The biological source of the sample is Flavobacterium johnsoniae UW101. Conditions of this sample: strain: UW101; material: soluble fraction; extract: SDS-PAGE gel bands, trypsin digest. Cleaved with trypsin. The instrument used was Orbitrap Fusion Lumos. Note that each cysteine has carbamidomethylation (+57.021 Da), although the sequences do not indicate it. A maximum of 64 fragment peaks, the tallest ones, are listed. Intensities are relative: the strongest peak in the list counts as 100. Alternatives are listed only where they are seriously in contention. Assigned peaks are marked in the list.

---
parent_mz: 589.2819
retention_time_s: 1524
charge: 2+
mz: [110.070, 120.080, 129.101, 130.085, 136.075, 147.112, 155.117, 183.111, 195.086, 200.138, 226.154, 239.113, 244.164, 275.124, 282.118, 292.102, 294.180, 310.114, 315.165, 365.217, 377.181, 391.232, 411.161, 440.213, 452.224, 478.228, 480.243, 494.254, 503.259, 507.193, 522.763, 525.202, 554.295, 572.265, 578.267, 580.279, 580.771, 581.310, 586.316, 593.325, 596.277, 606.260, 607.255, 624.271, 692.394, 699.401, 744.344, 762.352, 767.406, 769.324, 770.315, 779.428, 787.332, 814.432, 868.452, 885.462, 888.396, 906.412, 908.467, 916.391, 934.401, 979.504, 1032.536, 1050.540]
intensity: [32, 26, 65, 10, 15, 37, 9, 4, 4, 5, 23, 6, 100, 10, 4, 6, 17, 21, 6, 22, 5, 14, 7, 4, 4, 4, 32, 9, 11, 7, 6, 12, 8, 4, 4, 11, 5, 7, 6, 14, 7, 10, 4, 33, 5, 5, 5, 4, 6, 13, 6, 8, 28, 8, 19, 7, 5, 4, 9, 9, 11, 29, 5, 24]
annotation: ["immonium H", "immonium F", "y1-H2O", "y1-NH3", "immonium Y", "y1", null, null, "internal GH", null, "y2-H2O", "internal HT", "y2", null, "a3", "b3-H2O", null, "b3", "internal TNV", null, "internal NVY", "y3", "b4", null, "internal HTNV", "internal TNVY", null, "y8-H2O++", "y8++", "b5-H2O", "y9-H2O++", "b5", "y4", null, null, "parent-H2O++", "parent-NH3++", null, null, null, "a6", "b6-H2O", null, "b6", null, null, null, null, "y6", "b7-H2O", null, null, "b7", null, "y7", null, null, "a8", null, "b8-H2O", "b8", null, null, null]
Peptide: DGHTNVYFPK (confidence 99%)
PTMs: none; Formula: C54H76N14O16; Calculated mass: 1176.5564 Da; Error: -6.0 ppm; Share of listed intensity explained: 70%; Cleavages seen: 8 of 9; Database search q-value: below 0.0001; Order not shown by the fragments: D1-G2